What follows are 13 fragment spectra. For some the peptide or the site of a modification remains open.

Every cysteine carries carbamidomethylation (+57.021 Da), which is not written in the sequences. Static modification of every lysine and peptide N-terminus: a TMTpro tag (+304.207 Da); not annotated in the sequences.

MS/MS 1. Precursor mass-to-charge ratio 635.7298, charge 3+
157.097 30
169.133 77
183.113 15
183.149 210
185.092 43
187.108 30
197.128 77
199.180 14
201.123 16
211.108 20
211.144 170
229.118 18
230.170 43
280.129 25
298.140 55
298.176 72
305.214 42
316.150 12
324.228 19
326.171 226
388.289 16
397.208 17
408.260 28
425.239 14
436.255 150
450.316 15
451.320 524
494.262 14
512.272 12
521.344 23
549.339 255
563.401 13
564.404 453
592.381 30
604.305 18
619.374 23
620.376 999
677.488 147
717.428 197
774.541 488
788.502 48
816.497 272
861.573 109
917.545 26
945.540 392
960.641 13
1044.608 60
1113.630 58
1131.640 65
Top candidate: unidentified

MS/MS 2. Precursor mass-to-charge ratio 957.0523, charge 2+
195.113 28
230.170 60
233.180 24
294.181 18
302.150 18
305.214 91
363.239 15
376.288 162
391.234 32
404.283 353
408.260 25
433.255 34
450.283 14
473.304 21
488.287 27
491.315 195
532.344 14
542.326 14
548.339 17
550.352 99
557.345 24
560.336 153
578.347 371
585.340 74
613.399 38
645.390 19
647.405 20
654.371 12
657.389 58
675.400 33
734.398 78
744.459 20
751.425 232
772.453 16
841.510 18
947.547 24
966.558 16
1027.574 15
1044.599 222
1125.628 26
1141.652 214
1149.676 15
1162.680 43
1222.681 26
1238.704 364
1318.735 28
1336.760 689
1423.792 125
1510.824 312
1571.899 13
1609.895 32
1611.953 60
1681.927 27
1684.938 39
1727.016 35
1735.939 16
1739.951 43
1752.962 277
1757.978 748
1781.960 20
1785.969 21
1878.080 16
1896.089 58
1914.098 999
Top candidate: no confident match

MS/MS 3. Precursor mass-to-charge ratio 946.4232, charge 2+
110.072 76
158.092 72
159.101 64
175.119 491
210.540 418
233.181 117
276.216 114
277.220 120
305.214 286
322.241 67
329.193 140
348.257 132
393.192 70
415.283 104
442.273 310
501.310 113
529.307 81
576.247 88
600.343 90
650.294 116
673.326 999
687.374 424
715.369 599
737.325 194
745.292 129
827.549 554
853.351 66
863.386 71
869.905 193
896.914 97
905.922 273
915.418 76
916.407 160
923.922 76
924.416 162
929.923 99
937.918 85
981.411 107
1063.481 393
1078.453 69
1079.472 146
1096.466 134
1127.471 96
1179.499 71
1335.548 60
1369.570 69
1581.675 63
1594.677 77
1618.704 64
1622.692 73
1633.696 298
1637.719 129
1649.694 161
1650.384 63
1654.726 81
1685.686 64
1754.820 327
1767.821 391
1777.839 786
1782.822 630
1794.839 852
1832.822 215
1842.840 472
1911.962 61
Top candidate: unknown

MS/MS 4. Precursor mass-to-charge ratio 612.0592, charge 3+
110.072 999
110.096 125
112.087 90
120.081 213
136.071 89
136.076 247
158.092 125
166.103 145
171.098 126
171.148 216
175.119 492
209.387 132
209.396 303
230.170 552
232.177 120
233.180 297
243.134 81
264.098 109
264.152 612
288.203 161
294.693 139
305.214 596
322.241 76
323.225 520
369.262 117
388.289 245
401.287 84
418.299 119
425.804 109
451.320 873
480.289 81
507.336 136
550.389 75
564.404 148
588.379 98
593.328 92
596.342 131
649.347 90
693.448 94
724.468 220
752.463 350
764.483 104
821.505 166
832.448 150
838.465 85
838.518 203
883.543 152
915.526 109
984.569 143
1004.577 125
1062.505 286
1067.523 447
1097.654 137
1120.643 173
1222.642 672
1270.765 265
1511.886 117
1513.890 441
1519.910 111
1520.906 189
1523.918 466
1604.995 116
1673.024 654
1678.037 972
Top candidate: LYKQELK (confidence 75%)
Annotation:
- y1 +K, 451.320
- y2 +L, 564.404
- y3 +E, 693.448
- y4 +Q, 821.505
- b1 +L, 418.299
- b3^2 +YK, 507.336
- b5 +QE, 1270.765
- imm. Y, 136.076
- intact tag, 305.214

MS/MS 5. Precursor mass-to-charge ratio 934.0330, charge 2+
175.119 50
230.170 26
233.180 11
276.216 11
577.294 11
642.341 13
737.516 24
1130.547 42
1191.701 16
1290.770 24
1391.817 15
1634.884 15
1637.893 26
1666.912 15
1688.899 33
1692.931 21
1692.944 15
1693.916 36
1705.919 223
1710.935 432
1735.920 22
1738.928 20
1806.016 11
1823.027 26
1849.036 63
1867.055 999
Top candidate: no reliable match

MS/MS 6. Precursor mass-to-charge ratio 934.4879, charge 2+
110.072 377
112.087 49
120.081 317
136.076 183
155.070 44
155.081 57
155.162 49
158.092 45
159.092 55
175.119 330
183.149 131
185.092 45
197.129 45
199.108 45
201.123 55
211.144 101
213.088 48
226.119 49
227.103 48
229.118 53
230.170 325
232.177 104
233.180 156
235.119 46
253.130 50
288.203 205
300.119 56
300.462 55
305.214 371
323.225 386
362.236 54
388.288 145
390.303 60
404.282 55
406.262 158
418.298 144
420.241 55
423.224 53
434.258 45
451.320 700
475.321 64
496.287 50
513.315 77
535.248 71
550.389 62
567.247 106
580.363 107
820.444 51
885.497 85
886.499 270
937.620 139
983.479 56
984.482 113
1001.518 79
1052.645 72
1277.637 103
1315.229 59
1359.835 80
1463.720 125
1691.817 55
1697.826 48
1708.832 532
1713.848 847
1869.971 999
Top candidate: TWFEDLVCPIQR (confidence 65%)
Annotation:
- y1 +R, 175.119
- y4 +PIQ, 513.315
- y7 +LVC, 885.497
- b1 +T, 406.262
- b5, 983.479
- y1-17, 158.092
- y4-17, 496.287
- imm. R-17, 112.087
- imm. F, 120.081
- imm. W, 159.092
- intact tag, 305.214

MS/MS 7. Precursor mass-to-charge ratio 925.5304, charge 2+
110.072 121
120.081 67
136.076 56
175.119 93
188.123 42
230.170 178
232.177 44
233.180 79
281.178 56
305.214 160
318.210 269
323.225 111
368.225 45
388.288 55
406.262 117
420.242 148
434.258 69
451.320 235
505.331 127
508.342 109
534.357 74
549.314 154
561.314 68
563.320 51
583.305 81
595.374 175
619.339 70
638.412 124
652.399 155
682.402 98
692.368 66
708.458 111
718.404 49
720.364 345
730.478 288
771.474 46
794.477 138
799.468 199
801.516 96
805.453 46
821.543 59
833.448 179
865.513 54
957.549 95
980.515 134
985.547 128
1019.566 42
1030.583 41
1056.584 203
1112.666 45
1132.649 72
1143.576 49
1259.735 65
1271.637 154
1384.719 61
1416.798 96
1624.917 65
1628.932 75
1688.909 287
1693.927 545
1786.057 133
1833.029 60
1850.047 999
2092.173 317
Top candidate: TVFFWAPVM[Oxidation]K (confidence 90%)
Backbone bonds with an ion: 7 of 9
Annotation:
- y1 +K, 451.320
- y4 +PVM[Oxidation], 794.477
- y5 +A, 865.513
- b1 +T, 406.262
- b2 +V, 505.331
- b3 +F, 652.399
- b4 +F, 799.468
- b5 +W, 985.547
- b6 +A, 1056.584
- y2-64, 534.357
- y4-64, 730.478
- y5-64, 801.516
- a4, 771.474
- a5, 957.549
- p, 1850.047
- imm. F, 120.081
- intact tag, 305.214

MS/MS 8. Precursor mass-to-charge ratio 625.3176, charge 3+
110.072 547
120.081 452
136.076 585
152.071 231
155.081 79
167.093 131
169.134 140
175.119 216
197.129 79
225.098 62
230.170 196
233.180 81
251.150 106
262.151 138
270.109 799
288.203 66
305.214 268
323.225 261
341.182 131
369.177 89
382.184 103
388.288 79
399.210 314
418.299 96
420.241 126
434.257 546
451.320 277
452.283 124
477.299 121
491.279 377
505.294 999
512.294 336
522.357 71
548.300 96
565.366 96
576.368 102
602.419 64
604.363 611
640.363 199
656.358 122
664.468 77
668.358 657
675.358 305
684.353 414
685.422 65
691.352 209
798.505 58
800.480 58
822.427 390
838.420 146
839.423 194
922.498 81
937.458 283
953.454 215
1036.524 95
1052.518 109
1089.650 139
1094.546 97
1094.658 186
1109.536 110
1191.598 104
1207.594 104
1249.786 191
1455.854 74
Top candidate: unknown

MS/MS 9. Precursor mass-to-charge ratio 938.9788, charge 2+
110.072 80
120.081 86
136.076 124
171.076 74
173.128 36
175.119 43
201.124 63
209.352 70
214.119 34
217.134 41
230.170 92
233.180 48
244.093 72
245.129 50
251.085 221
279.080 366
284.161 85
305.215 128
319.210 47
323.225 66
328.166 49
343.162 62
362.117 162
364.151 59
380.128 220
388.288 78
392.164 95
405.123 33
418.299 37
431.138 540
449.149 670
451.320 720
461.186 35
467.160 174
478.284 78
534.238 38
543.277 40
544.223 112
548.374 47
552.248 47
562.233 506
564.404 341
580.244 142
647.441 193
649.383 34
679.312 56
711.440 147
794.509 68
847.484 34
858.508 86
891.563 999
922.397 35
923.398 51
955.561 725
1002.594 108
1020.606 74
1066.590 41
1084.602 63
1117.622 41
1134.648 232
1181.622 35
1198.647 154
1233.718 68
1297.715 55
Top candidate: none found

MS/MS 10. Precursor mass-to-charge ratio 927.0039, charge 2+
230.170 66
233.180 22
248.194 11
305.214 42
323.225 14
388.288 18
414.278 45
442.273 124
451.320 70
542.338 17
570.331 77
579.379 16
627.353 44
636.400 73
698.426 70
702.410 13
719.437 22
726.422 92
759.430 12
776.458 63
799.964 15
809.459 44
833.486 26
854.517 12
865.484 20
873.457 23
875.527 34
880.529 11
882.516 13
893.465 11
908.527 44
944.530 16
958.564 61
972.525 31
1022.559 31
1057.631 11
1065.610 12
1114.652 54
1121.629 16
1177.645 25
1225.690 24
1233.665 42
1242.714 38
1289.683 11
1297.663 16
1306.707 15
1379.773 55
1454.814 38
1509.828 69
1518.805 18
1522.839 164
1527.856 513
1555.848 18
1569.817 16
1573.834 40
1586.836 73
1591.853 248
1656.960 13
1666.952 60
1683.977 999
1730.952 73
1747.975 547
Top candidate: none found

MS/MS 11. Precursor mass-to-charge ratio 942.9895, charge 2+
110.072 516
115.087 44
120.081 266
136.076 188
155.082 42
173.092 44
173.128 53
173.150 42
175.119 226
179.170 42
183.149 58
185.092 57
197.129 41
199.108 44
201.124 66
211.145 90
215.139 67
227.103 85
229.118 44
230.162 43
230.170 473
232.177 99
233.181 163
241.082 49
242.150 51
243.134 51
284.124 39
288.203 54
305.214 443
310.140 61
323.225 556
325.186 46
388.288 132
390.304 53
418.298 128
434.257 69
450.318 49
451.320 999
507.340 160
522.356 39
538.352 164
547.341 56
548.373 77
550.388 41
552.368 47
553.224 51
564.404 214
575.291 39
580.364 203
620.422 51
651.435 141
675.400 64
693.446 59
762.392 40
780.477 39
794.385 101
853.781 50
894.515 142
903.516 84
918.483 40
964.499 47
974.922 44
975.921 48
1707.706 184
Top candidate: none found

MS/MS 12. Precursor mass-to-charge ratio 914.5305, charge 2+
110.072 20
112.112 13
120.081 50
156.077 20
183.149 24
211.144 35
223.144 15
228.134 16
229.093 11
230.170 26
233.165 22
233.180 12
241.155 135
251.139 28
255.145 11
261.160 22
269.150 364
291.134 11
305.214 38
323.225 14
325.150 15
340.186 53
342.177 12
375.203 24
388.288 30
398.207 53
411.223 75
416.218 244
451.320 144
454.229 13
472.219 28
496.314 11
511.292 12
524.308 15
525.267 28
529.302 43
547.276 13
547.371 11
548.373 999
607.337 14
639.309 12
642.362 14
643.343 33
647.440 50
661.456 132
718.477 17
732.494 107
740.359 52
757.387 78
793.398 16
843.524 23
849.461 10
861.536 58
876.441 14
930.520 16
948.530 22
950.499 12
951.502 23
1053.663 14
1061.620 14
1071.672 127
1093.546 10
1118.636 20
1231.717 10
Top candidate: none found

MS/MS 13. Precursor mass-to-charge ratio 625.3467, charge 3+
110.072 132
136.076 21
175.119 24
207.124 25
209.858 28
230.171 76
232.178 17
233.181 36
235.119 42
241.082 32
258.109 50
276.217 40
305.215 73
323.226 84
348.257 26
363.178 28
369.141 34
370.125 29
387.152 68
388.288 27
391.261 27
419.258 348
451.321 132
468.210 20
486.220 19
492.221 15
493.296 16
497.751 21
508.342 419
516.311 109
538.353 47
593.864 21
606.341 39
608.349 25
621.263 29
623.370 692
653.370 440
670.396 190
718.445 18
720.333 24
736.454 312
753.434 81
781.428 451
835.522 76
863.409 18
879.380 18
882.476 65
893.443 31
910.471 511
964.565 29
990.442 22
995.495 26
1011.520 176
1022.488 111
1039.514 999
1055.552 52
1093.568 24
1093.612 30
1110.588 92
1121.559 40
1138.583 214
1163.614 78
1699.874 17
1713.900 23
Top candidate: no confident match

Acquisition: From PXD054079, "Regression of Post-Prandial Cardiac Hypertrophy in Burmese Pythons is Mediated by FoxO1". The material is from Python bivittatus. Peptides were generated by digestion with trypsin. The peptides were measured on Q Exactive HF-X. Where isotope peaks gave a fragment's charge, it was converted to its singly charged m/z.